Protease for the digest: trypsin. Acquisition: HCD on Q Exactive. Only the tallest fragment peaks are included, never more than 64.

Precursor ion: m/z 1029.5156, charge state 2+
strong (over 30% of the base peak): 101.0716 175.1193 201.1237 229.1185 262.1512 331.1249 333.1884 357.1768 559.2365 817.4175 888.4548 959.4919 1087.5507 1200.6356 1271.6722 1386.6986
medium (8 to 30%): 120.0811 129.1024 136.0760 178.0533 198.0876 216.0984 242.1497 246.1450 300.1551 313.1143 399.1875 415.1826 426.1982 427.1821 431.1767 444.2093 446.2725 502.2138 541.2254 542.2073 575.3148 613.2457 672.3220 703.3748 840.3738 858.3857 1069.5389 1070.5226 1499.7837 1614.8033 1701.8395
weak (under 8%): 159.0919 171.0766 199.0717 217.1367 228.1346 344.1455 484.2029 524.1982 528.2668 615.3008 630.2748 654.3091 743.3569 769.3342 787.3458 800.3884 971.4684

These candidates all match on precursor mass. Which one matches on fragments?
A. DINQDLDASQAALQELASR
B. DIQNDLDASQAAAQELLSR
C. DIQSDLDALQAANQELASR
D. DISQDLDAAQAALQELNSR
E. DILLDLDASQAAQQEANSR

The peptide is DIQSDLDALQAANQELASR (C). Matched b and y ions: 7 for A, 5 for B, 24 for C, 13 for D and 3 for E.

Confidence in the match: fairly high, 90%
Identified fragments: 101.0716 imm. Q | 175.1193 y1 | 198.0876 internal QS-18 | 201.1237 a2 | 216.0984 internal QS | 229.1185 b2 | 242.1497 internal IQ | 262.1512 y2 | 300.1551 internal LDA | 313.1143 internal QSD-18 | 331.1249 internal QSD | 333.1884 y3 | 344.1455 internal DLD | 357.1768 b3 | 415.1826 internal DLDA | 426.1982 b4-18 | 427.1821 b4-17 | 431.1767 internal SDLD | 444.2093 b4 | 446.2725 y4 | 541.2254 b5-18 | 542.2073 b5-17 | 559.2365 b5 | 575.3148 y5 | 654.3091 b6-18 | 672.3220 b6 | 703.3748 y6 | 769.3342 b7-18 | 787.3458 b7 | 800.3884 y7-17 | 817.4175 y7 | 840.3738 b8-18 | 858.3857 b8 | 888.4548 y8 | 959.4919 y9 | 971.4684 b9 | 1069.5389 y10-18 | 1070.5226 y10-17 | 1087.5507 y10 | 1200.6356 y11 | 1271.6722 y12 | 1386.6986 y13 | 1499.7837 y14 | 1614.8033 y15 | 1701.8395 y16